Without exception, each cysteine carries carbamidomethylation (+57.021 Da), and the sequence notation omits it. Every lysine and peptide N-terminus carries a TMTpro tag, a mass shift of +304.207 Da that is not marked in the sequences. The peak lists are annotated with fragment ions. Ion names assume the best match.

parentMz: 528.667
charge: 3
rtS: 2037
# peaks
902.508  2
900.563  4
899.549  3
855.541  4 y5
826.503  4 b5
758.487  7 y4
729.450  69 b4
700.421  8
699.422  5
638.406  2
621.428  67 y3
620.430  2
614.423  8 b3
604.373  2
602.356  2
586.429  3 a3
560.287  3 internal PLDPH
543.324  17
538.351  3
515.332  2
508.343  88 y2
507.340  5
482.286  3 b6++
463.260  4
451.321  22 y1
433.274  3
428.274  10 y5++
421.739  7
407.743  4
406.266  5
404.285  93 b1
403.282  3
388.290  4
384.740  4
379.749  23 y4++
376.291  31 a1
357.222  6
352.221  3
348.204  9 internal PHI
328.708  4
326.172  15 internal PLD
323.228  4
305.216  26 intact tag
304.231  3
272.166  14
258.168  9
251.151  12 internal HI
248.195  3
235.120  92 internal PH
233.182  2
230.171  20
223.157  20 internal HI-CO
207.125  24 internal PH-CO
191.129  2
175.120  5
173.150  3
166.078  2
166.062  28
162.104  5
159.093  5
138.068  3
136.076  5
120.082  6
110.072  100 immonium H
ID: VPLDPHIGK 0.99
PTMs: only the fixed ones; Explained intensity: 76%; Bonds covered: 7 of 8; Protein: Cytosolic Fe-S cluster assembly factor NUBP1 (Nubp1, Q9R060); Location: 267-275; Measured neutral mass: 1582.979 Da; Residues whose order the peaks leave open: P2-L3

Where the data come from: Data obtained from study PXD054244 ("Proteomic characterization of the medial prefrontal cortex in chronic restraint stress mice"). The origin of the sample is Mus musculus. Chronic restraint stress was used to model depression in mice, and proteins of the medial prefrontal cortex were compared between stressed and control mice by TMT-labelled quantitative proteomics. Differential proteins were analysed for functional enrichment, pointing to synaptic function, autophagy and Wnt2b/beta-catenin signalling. Experimental condition: material: medial prefrontal cortex. Proteins were cut into peptides with trypsin. For these measurements the instrument was Orbitrap Fusion Lumos.